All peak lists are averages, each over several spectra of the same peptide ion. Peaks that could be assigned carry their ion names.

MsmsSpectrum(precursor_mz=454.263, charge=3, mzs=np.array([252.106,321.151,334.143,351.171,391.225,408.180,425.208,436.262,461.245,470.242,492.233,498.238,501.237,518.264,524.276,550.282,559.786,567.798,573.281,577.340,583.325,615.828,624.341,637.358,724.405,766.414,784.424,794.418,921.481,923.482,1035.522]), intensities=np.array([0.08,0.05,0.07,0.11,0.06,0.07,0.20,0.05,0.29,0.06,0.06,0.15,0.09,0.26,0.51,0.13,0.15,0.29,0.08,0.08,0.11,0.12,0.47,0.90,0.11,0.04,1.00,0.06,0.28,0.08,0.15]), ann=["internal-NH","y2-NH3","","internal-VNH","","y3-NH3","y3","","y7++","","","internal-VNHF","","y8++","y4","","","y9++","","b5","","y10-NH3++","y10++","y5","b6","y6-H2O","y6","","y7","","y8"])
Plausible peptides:
#1 LLVNHFIVSYR	secure, 99%
Modified residues: none; Molecular formula: C65H101N17O15; Stretches of unproven order: S9-R11

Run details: In terms of species, the sample is from Zea mays. Fragmented by CID.